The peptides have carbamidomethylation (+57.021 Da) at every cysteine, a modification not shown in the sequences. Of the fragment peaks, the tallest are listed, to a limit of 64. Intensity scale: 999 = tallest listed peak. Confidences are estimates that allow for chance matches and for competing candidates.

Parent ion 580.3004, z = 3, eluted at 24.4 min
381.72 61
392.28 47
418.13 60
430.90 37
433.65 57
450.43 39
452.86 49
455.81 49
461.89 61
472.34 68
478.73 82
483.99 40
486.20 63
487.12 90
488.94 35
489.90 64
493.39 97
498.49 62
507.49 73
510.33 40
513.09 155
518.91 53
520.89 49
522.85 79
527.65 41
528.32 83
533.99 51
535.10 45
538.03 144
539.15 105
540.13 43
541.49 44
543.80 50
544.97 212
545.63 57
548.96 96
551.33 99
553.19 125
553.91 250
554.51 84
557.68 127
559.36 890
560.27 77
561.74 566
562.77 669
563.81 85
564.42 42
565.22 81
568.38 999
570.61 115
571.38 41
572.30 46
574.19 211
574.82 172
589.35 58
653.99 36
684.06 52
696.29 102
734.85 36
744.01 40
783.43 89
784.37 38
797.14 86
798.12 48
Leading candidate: KVGVQIETTSDYAAEK, 90%
Chemical formula: C75H123N19O28; Calculated mass: 1737.8785 Da; Precursor mass error: +0.5 ppm; Cleavages seen: 5 of 15; Source protein: Basic amino acid ABC transporter substrate-binding protein (B2M23_17540, A0AAC9W4E4); Position in protein: 146-161; Species: Eubacterium limosum; Observed mass: 1737.879 Da; Order not shown by the fragments: K1-I6, D11-Y12, A13-K16
Labelled peaks:
418.13	y4
696.29	y6
783.43	y7
493.39	y9++
557.68	y10++
478.73	b9++
797.14	b15++ or y15-H2O++
784.37	y7 isotope

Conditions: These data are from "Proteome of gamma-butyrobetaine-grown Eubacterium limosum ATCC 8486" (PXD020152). Sampled organism(s): Eubacterium limosum. Recorded for this sample: strain: ATCC 8486; genome: CP019962.1; material: cells; treatment: gamma-butyrobetaine as growth substrate; dose: 50 mM; medium: defined anaerobic low salt medium. Digestion was done with trypsin. The mass spectrometer was Orbitrap Fusion. The fragment scans are low resolution (about ±0.5 m/z).